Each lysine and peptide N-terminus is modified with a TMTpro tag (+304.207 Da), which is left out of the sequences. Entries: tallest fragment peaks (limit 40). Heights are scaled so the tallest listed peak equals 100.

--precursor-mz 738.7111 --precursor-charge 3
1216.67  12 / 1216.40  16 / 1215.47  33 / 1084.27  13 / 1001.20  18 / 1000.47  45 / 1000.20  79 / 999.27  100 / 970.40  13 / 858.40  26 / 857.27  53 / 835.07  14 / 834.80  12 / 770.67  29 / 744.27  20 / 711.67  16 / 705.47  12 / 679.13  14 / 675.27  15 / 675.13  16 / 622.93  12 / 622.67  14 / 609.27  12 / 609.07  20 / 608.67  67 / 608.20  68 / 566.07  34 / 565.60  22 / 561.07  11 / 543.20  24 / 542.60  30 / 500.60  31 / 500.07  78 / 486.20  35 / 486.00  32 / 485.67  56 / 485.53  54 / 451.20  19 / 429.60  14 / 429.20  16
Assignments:
561.07 → y4
675.13 → y5 +N
999.27 → y8 +PNL
500.07 → y8²⁺
566.07 → y9²⁺ +M
622.67 → y10²⁺ +N
679.13 → y11²⁺ +L
744.27 → b3 +FYE
857.27 → b4 +I
429.20 → b4²⁺
970.40 → b5 +L
1084.27 → b6 +N
1215.47 → b7 +M
608.20 → b7²⁺
770.67 → b10²⁺ +PNL
858.40 → b4 isotope
1000.20 → y8 isotope
1216.40 → b7 isotope
Proposed peptide: FYEILNMPNLNEEQR, 0.99
Elemental formula: C92[13C]7H153N23[15N]2O30S; Monoisotopic mass: 2213.1111 Da; Precursor error: +0.1 ppm; Explained intensity: 52%; Backbone bonds with an ion: 7 of 14; Organism: Staphylococcus aureus; Precursor neutral mass: 2213.111 Da; Order not shown by the fragments: F1-E3, P8-L10, E12-R15

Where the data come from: This sample is of Homo sapiens origin. Sample details: material: pluripotent stem cell chromatin; extract: anti-PCGF3+5 chromatin immunoprecipitation (RIME). Proteins were cut into peptides with trypsin. MS/MS on Orbitrap Fusion Lumos, fragmentation by CID. Fragments were measured at unit resolution, so match them within 0.5 m/z.